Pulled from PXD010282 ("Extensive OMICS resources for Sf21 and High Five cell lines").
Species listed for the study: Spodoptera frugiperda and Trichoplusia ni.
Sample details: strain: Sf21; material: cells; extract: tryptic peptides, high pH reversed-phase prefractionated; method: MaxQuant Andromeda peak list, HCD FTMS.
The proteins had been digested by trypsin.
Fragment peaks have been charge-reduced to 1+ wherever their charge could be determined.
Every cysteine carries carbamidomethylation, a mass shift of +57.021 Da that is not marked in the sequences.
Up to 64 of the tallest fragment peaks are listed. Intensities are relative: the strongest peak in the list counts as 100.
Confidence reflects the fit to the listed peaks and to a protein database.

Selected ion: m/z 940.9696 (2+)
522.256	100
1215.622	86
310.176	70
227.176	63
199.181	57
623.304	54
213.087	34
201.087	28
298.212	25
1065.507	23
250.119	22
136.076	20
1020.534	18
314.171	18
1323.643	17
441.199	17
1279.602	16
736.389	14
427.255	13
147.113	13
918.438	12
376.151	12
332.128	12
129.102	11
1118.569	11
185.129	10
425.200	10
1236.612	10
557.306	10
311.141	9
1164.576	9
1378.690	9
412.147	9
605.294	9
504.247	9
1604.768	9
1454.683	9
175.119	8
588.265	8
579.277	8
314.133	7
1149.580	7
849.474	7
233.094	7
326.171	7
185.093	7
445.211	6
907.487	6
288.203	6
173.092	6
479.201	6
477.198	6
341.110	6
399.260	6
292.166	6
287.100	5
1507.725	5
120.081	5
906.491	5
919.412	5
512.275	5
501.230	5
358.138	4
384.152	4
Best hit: LLAEMSSEGNLITPDYK (confidence 99%)
Mods: none
Formula: C82H133N19O29S
Theoretical neutral mass: 1879.9237 Da
Error: +0.5 ppm
Intensity explained: 67%
Bonds covered: 14 of 16
Neutral mass: 1879.925 Da
Order taken from the database: G9-N10
Fragment ions: 129.102 y1-H2O, 136.076 imm(Y), 147.113 y1, 173.092 internal-AE-CO, 185.093 internal-PD-CO, 185.129 internal-LA, 199.181 a2, 201.087 internal-AE, 213.087 internal-PD, 227.176 b2, 292.166 y2-H2O, 298.212 b3, 310.176 y2, 314.133 internal-TPD, 314.171 internal-LAE, 332.128 internal-AEM, 376.151 internal-PDY, 399.260 a4, 425.200 y3, 427.255 b4, 445.211 internal-LAEM, 477.198 internal-TPDY, 504.247 y4-H2O, 522.256 y4, 605.294 y5-H2O, 623.304 y5, 736.389 y6, 849.474 y7, 1020.534 y9, 1149.580 y10, 1236.612 y11, 1323.643 y12, 1454.683 y13